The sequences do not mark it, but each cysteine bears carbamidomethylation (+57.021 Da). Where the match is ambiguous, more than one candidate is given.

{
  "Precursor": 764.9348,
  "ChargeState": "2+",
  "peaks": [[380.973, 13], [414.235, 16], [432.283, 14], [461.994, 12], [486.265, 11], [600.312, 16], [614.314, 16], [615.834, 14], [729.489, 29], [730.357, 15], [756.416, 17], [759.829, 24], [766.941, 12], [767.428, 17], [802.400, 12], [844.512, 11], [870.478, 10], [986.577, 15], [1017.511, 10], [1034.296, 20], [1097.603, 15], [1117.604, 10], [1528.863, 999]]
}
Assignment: KAVDEAADALLK(+86.04)AK
Estimated confidence: unlikely, 30%
Other candidates: KAVDEAADALLKAK(+86.04), unlikely, 5%
Annotated peaks for the first candidate:
  1528.863 p
  729.489 y6
  756.416 p-NH3(2+)
  614.314 b6
  414.235 b4
  986.577 y9
  615.834 y11(2+)
  432.283 y3
  844.512 y7

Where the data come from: Species of origin: Mus musculus. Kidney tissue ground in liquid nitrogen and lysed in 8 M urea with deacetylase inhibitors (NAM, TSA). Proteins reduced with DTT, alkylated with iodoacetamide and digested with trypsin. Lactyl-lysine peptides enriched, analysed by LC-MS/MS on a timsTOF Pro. The sample: material: kidney. The digestion used trypsin. What were the spectra measured on? timsTOF Pro. Charge deconvolution was applied to those fragments whose charge was readable.